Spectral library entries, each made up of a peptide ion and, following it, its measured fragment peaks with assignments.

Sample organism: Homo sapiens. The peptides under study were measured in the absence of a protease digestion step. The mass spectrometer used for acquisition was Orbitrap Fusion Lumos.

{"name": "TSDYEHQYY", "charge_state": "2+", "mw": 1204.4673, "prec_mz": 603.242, "mz_values": [1104.430, 1087.410, 1086.420, 1024.404, 1017.398, 1006.395, 1000.372, 996.410, 923.356, 902.371, 885.344, 861.341, 836.324, 819.298, 808.329, 804.476, 799.304, 791.569, 772.430, 760.292, 750.310, 739.308, 733.281, 723.427, 721.296, 697.185, 688.127, 673.260, 632.234, 630.572, 622.995, 610.264, 585.280, 575.229, 562.228, 558.233, 545.202, 482.253, 482.217, 464.206, 455.194, 454.232, 430.174, 395.169, 345.146, 343.199, 304.115, 286.105, 266.126, 231.098, 219.136, 189.088, 184.074, 182.082, 178.151, 171.077, 165.055, 161.093, 143.082, 136.076, 129.103, 120.081, 116.071, 104.107], "intensity_values": [0.68, 0.11, 0.12, 0.34, 1.00, 0.08, 0.22, 0.37, 0.22, 0.31, 0.05, 0.64, 0.32, 0.04, 0.08, 0.06, 0.05, 0.05, 0.05, 0.19, 0.07, 0.10, 0.13, 0.05, 0.14, 0.06, 0.06, 0.45, 0.08, 0.06, 0.07, 0.31, 0.16, 0.05, 0.06, 0.18, 0.19, 0.09, 0.65, 0.05, 0.07, 0.06, 0.06, 0.08, 0.12, 0.06, 0.18, 0.16, 0.13, 0.06, 0.13, 0.45, 0.05, 0.48, 0.20, 0.09, 0.10, 0.56, 0.16, 0.45, 0.29, 0.10, 0.12, 0.05], "ion": ["y8", "y8-NH3", "y8-H2O", "b8", "y7", "b8-H2O", "y7-NH3", "a8", "", "y6", "y6-NH3", "b7", "", "", "", "", "", "", "", "", "", "y5", "b6", "", "y5-H2O", "", "", "", "", "", "", "y4", "", "", "", "int. YEHQ", "int. DYEH", "", "", "", "y3-H2O", "", "int. YEH", "int. EHQ", "y2", "", "b3", "b3-H2O", "int. HQ", "", "", "b2", "", "y1", "", "b2-H2O", "", "a2", "", "Y immonium", "", "", "", ""]}
Chance of being right: 99%